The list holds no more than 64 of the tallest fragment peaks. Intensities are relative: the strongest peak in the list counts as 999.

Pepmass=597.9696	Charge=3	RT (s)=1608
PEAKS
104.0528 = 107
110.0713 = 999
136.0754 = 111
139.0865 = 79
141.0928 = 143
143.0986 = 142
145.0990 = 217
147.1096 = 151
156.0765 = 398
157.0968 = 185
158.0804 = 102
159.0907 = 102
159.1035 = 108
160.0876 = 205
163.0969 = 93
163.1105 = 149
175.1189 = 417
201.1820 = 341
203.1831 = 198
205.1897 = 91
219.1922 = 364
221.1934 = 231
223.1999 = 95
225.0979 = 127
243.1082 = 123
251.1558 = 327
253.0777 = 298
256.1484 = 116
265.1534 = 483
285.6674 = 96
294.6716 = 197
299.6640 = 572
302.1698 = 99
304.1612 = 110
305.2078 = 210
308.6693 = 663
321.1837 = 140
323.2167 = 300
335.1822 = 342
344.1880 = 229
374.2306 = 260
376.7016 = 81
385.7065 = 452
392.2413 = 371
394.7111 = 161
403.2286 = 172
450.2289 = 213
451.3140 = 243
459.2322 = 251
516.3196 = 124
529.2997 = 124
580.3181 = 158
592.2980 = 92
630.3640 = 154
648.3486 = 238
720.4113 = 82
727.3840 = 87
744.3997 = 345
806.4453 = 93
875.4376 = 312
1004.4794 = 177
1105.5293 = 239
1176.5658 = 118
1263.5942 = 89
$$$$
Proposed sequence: [+304.2054]-SHSATEMNNLVER 99%
Modifications: an iTRAQ 8-plex tag on the N-terminus
Chemical formula: C66[13C]7H122N23[15N]O26S
Error: -1.0 ppm
Bond coverage: 12 of 12
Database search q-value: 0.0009
Source protein: Heat shock protein (C7M84_002199, A0A3R7MCL9)
Taxon: Penaeus vannamei
Precursor neutral mass: 1790.887 Da
Fragment assignments: imm(M) = 104.0528, imm(H) = 110.0713, y1 = 175.1189, HS internal = 225.0979, b2-H2O^2 = 256.1484, b2^2 = 265.1534, b3-H2O^2 = 299.6640, y2 = 304.1612, b3^2 = 308.6693, b4-H2O^2 = 335.1822, b4^2 = 344.1880, b5-H2O^2 = 385.7065, b1 = 392.2413, b5^2 = 394.7111, y3 = 403.2286, b6-H2O^2 = 450.2289, b6^2 = 459.2322, y4 = 516.3196, b2 = 529.2997, prec-NH3^3 = 592.2980, y5 = 630.3640, y6-NH3 = 727.3840, y6 = 744.3997, y7 = 875.4376, y8 = 1004.4794, y9 = 1105.5293, y10 = 1176.5658, y11 = 1263.5942

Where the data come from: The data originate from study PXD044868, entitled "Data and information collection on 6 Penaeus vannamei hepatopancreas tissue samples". The sample was obtained from Penaeus vannamei. The sample: material: hepatopancreas; treatment: white spot syndrome virus infection; time: 12 h post infection. Digestion enzyme: trypsin. The peptides were measured on Q Exactive HF.